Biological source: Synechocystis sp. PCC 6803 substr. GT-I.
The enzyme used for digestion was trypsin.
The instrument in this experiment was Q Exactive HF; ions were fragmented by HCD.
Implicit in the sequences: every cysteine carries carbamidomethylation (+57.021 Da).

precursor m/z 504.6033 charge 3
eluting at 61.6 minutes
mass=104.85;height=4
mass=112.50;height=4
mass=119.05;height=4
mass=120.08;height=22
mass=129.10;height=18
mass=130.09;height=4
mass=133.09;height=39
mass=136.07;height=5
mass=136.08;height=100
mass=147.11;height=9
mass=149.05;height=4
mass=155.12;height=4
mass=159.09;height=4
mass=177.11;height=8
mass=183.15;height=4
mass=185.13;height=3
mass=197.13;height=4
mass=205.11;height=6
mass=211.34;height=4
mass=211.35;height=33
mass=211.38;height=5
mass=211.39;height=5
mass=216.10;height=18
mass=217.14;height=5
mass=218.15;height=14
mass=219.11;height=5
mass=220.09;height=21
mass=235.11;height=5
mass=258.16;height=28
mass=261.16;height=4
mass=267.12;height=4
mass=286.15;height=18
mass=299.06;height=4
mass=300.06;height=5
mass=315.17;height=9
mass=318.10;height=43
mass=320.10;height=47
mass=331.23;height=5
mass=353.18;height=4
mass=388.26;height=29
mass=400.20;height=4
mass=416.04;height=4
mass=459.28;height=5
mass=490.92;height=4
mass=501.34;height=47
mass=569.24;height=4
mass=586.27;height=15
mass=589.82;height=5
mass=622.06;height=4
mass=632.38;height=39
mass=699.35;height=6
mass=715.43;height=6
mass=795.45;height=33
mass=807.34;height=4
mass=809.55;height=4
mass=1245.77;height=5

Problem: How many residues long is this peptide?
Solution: 14 residues in total.

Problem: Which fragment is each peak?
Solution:
ion	m/z
y1	147.11
y2	218.15
y3	331.23
y4	388.26
y5	501.34
y6	632.38
y7	795.45
b2	216.10
b3	315.17
y1-H2O	129.10
y1-NH3	130.09
b6-H2O	586.27
b7-H2O	699.35
int. LA	185.13
imm Y	136.08

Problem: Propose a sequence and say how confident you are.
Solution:
1. TNVMGTLYMLGLAK [0.99]

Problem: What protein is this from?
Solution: UDP-glucuronate decarboxylase (rfbB, P74036), residues 109 to 122.

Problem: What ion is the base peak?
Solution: You are looking at imm Y at m/z 136.08, which corresponds to the immonium ion of tyrosine.